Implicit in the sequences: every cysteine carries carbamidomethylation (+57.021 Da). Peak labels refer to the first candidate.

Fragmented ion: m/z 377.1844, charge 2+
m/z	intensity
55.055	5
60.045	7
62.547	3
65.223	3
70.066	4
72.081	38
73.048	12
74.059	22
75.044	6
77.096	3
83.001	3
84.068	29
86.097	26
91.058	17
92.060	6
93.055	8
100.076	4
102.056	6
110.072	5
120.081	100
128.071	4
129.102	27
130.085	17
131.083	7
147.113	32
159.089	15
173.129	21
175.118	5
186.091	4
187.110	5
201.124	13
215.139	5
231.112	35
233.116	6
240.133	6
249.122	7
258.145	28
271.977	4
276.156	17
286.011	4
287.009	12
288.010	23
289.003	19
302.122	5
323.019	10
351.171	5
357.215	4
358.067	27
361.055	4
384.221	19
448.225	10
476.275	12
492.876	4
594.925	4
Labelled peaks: 120.081 [Imm-F], 147.113 [y1], 129.102 [y1-H2O], 74.059 [a1], 384.221 [y4-CH4SO], 130.085 [y1-NH3], 448.225 [y4], 131.083 [a2], 351.171 [y3], 70.066 [Imm-P]
Possible identities:
  TGFPGM[Oxidation]K | very likely, 90%
Modified residues: oxidation on M6; Elemental formula: C33H52N8O10S; Theoretical neutral mass: 752.3527 Da; Bond coverage: 3 of 6; Source protein: 4-alpha-glucanotransferase (malQ, P0A3Q0); Location: 358-364; Organism: Streptococcus pneumoniae; Order not shown by the fragments: T1-F3, G5-M6

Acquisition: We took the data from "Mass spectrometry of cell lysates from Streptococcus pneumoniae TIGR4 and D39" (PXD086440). The study's record names Streptococcus pneumoniae TIGR4 and Streptococcus pneumoniae D39. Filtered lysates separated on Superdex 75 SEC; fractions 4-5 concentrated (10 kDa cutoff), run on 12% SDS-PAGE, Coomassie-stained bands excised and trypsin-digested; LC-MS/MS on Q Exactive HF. Digestion: trypsin. Spectrometer: Q Exactive HF.